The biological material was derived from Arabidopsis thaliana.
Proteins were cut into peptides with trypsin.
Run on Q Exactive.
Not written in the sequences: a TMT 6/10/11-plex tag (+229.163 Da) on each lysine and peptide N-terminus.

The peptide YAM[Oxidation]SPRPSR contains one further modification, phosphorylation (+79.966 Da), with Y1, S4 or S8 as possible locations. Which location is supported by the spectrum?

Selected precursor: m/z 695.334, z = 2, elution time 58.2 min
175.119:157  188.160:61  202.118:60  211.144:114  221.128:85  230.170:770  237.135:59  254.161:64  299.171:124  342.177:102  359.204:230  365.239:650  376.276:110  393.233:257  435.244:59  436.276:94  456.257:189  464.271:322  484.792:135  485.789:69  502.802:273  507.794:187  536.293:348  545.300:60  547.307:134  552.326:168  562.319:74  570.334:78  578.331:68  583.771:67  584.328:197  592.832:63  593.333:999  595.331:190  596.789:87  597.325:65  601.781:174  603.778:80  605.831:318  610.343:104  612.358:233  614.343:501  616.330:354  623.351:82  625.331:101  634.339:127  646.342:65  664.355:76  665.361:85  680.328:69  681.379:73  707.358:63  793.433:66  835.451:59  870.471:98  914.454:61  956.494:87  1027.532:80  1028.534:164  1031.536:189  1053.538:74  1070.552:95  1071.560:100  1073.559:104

The modification resides on S4; written in full, YAM[Oxidation]S[Phospho]PRPSR. It is S4, and not Y1, that fits b1 at 393.233 and b2 at 464.271. Ion evidence (y3 at 359.204 and y5 at 612.358) fits S4, not S8.

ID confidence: 0.99
Fragment annotation:
175.119 → y1
230.170 → tag ion
342.177 → y3-NH3
359.204 → y3
365.239 → a1
393.233 → b1
436.276 → a2
464.271 → b2
547.307 → b3-CH4SO
595.331 → y5-NH3
612.358 → y5
646.342 → precursor-H3PO4²⁺
680.328 → b4-H3PO4
681.379 → y6-H3PO4